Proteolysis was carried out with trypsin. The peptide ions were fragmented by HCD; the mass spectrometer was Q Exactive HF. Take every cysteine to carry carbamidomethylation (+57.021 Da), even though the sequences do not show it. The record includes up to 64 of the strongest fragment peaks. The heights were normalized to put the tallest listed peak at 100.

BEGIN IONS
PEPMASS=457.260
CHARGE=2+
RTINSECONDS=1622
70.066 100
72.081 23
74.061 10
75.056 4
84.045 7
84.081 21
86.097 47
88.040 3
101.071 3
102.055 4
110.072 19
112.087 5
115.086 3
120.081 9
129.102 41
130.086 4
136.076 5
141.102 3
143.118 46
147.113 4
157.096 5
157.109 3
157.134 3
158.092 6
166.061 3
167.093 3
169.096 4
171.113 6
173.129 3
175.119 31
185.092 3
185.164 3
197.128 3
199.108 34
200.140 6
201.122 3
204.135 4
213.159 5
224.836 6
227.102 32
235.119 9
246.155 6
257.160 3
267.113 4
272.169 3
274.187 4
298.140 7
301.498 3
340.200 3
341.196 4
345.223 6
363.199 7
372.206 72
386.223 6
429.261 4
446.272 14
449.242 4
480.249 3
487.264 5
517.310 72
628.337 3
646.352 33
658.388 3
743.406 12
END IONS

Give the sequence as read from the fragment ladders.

Given a precursor m/z of 457.260 and a charge of 2+, the neutral mass equals 912.505 Da.

With water plus a proton (19.018) as the starting point, the y ladder from the C-terminus reads:
y1 175.119: +156.101 = R
y2 246.155: +71.036 = A
y3 345.223: +99.068 = V
y4 446.272: +101.049 = T
y5 517.310: +71.038 = A
y6 646.352: +129.042 = E
y7 743.406: +97.054 = P
Whole peptide (MH+) minus the last y ion: 170.11 = a gap that may be A + V, or G + L/I (this step gives no order)

What the steps support is <gap 170.11>PEATVAR; they leave the rest open.

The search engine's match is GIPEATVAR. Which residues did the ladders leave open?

- GI: calculated 170.106, observed 170.11
The whole peptide comes to 912.503 Da, against 912.505 measured.

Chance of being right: 0.99
Peaks accounted for:
- immonium P, 70.066
- immonium V, 72.081
- immonium T, 74.061
- immonium E-H2O, 84.045
- immonium L/I, 86.097
- immonium E, 102.055
- immonium R-NH3, 112.087
- a2, 143.118
- y1-H2O, 157.109
- y1-NH3, 158.092
- b2, 171.113
- TV-CO internal, 173.129
- y1, 175.119
- PE-CO internal, 199.108
- TV internal, 201.122
- PE internal, 227.102
- y2, 246.155
- PEA internal, 298.140
- y3, 345.223
- y7-H2O 2+, 363.199
- y7 2+, 372.206
- y4, 446.272
- y5, 517.310
- y6-H2O, 628.337
- y6, 646.352
- y7, 743.406